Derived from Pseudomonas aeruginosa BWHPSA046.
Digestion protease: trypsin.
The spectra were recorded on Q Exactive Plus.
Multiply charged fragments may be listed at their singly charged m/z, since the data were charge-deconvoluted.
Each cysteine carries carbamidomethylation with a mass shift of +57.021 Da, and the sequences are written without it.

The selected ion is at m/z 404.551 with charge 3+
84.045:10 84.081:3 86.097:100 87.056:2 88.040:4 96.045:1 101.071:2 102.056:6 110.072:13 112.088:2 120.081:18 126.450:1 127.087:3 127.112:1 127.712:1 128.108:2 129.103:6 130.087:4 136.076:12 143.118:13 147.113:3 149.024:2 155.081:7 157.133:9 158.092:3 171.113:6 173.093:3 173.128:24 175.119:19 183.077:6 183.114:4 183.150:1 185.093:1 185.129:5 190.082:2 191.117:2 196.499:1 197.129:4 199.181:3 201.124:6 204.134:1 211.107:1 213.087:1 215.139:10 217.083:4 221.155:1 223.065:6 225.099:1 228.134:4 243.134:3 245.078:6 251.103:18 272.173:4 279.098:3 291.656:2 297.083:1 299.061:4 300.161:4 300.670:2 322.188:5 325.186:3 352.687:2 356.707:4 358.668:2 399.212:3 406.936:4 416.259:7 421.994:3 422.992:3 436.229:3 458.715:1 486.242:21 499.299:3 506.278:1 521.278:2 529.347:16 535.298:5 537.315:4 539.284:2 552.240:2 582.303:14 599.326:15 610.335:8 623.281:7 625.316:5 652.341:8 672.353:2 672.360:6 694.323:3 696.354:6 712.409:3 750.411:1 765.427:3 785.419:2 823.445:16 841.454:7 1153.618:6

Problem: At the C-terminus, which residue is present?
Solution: Residue: arginine (R).

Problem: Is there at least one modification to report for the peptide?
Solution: No, there is none to report.

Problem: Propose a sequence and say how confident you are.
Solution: EAGLEILSHSR
Conf.: firm, 99%
Not ruled out: none in contention

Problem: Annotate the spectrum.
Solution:
| m/z | ion |
|---|---|
| 84.045 | immonium E-H2O |
| 86.097 | immonium L/I |
| 102.056 | a(1) |
| 110.072 | immonium H |
| 112.088 | immonium R-NH3 |
| 158.092 | y(1)-NH3 |
| 173.093 | a(2) |
| 175.119 | y(1) |
| 183.077 | b(2)-H2O |
| 291.656 | y(5)-NH3²⁺ |
| 300.161 | y(5)²⁺ |
| 356.707 | y(6)²⁺ |
| 399.212 | y(3) |
| 486.242 | y(4) |
| 506.278 | y(9)²⁺ |
| 582.303 | y(5)-NH3 |
| 599.326 | y(5) |
| 712.409 | y(6) |
| 823.445 | y(7)-H2O |
| 841.454 | y(7) |

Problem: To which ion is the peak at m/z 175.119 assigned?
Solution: At m/z 175.119: y(1), corresponding to the last residue (R), charge 1+.

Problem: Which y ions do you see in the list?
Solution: y1, y3, y4, y5, y6, y7 and y9.

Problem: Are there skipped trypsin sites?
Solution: There are none.

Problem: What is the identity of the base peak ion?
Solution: m/z 86.097 corresponds to immonium L/I, i.e. the immonium ion of leucine or isoleucine.